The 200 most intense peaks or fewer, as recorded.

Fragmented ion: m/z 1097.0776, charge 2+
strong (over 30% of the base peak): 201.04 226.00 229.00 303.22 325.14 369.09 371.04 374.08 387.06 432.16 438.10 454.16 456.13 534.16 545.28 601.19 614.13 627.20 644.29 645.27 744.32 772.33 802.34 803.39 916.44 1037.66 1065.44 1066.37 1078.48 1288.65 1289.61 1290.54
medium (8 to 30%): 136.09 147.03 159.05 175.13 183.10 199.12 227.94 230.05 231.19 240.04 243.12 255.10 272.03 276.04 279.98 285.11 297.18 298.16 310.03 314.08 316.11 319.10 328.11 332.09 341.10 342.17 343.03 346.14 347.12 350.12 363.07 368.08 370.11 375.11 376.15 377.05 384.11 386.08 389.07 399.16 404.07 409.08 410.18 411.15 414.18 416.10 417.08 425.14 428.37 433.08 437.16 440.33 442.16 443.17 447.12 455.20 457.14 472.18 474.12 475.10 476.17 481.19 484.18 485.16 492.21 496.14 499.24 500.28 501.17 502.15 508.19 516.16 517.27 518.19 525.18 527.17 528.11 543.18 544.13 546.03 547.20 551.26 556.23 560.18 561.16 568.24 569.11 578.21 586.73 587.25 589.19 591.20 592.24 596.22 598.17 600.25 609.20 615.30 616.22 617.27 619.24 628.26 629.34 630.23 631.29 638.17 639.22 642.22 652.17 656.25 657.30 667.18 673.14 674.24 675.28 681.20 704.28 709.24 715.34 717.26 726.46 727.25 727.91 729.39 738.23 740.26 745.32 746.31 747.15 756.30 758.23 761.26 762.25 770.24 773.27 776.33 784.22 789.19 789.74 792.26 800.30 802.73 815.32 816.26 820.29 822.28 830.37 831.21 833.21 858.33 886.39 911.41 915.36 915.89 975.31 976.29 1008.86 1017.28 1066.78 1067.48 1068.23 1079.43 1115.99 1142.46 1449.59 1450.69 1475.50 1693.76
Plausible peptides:
* IDISASSAC(+57.02)PIYIGTVIEGVK, 0.99
Modifications: carbamidomethylation on C9
Formula: C97H161N23O32S
Precursor mass error: +0.4 ppm
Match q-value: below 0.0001
From protein: Phenylalanine--tRNA ligase beta subunit (pheT, Q113M0)
Residues: 210-230
Protein's organism: Trichodesmium erythraeum
Precursor neutral mass: 2192.141 Da
Order not fixed by the main ion series: I1-D2, I3-A5, A8-C9, P10-I11, G14-T15, G19-V20
Annotated peaks: 147.03 -> y1, 201.04 -> a2, 229.00 -> b2, 285.11 -> y3-H2O, 303.22 -> y3, 314.08 -> a3, 411.15 -> b4-H2O, 414.18 -> y4-H2O, 432.16 -> y4, 472.18 -> a5, 500.28 -> b5, 545.28 -> y5, 569.11 -> b6-H2O, 587.25 -> b6, 644.29 -> y6, 645.27 -> y12++, 656.25 -> b7-H2O, 674.24 -> b7, 717.26 -> a8, 745.32 -> b8 or y7, 802.34 -> y8, 915.36 -> y9, 1078.48 -> y10, 1079.43 -> y10 M+1, 1288.65 -> y12, 1289.61 -> y12 M+1, 1693.76 -> y16

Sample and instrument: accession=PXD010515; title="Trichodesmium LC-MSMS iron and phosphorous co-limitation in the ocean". Species of origin: Trichodesmium erythraeum IMS101. Sample details: strain: IMS101. Enzyme: trypsin. Tandem mass spectra were obtained on Orbitrap Fusion. Low-resolution MS/MS; allow 0.5 m/z on fragment masses.